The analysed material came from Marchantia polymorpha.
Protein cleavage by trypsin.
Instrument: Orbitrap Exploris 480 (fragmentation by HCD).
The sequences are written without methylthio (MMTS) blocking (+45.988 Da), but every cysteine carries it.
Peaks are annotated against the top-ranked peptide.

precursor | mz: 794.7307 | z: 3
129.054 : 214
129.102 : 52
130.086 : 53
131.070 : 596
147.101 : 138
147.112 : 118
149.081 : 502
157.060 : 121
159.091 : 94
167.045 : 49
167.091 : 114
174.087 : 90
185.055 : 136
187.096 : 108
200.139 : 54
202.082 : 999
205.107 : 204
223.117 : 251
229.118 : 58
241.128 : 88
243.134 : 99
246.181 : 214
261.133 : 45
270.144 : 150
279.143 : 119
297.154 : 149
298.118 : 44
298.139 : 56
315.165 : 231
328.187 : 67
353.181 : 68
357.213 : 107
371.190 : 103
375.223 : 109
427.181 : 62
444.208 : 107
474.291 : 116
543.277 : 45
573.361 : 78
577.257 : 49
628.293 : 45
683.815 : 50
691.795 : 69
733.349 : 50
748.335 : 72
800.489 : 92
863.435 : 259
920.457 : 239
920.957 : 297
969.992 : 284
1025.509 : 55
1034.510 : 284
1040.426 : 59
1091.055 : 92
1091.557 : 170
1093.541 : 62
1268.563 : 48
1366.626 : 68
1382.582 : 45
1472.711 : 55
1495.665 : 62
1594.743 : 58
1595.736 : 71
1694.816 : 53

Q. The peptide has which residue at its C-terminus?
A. K = lysine.

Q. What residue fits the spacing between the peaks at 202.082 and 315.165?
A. That is a gap of 113.083, so it matches leucine or isoleucine (L/I) (residue mass 113.084).

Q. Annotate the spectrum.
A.
147.11	y1 +K
246.18	y2 +V
375.22	y3 +E
474.29	y4 +V
573.36	y5 +V
800.49	y8 +GGI
1472.71	y14
863.44	y16++ +PR
920.46	y17++ +N
969.99	y18++ +V
1034.51	y19++ +E
1091.06	y20++ +I
202.08	b2 +SN
315.17	b3 +I
444.21	b4 +E
543.28	b5 +V
129.10	y1-H2O
130.09	y1-NH3
357.21	y3-H2O
1025.51	y19-H2O++
185.06	b2-NH3
297.15	b3-H2O
298.14	b3-NH3
427.18	b4-NH3
174.09	a2
229.12	int EV
243.13	int IE
328.19	int VVE
920.96	y17++ isotope
1091.56	y20++ isotope

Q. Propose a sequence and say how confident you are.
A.
1. SNIEVNPRPDEESDGGIVVEVK (almost certain)

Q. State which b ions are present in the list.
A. b2, b3, b4 and b5.